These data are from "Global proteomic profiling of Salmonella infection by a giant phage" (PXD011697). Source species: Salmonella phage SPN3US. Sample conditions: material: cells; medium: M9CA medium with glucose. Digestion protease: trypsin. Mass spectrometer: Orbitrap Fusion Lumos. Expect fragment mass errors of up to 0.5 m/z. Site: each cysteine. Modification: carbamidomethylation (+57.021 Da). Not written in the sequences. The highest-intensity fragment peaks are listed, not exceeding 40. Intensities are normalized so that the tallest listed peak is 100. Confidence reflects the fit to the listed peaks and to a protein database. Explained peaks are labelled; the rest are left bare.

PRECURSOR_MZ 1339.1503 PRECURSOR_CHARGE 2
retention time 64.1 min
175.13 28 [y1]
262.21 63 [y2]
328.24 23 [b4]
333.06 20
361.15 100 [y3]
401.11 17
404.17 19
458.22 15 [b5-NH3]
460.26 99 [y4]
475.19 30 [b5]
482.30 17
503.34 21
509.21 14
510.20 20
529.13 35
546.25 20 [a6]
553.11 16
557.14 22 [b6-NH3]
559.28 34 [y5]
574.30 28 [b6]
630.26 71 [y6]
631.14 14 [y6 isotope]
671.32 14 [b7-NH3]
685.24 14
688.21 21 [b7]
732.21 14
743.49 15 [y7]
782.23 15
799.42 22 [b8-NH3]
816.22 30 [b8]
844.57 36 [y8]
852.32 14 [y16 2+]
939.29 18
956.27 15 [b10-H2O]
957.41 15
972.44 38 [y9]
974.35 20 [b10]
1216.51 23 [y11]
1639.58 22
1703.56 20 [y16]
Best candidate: AAGQM(+15.99)VNQGTPM(+15.99)SGVEDQTIAVVVSR (99%)
Precursor mass error: +0.5 ppm | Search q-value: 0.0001 | Source protein: Uncharacterized protein (SPN3US_0227, G5DEX0) | Protein positions: 95-120 | Organism: Salmonella phage | Observed mass: 2676.286 Da | Order not fixed by the main ion series: A1-Q4, G9-T10, P11-V15, E16-D17